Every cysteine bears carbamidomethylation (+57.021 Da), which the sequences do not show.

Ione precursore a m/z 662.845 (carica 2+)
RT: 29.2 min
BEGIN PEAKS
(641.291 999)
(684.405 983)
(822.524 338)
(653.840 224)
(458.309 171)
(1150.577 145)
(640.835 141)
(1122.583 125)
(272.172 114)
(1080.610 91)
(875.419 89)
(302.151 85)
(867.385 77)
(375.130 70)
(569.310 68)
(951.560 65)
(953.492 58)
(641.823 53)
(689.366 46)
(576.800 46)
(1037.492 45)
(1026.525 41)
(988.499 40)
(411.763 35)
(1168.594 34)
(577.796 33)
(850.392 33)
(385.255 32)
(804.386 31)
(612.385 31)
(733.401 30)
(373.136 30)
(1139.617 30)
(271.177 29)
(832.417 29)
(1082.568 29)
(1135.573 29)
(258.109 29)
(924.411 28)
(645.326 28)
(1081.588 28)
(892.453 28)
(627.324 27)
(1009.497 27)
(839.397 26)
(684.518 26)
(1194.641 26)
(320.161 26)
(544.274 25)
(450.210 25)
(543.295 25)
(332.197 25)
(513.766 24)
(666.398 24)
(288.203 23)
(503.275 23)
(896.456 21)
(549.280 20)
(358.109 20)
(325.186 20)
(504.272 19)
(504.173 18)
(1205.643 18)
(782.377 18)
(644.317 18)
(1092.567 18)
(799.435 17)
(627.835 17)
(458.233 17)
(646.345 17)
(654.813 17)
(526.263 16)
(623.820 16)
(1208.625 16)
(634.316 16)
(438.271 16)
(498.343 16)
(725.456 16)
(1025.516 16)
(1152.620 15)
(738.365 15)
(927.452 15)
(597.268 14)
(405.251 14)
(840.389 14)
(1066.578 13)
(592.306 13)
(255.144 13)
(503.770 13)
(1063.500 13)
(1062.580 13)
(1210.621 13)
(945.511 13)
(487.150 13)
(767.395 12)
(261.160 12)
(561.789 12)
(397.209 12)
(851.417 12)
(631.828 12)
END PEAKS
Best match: not identified
Observed mass: 1323.675 Da

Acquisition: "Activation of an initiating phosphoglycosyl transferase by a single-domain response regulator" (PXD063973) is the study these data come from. The sample originates from Myxococcus xanthus DK 1622. Experimental condition: strain: DK1622 background; material: cells. Peptides were generated by digestion with trypsin. Acquisition details: instrument Orbitrap Exploris 480, fragmentation HCD.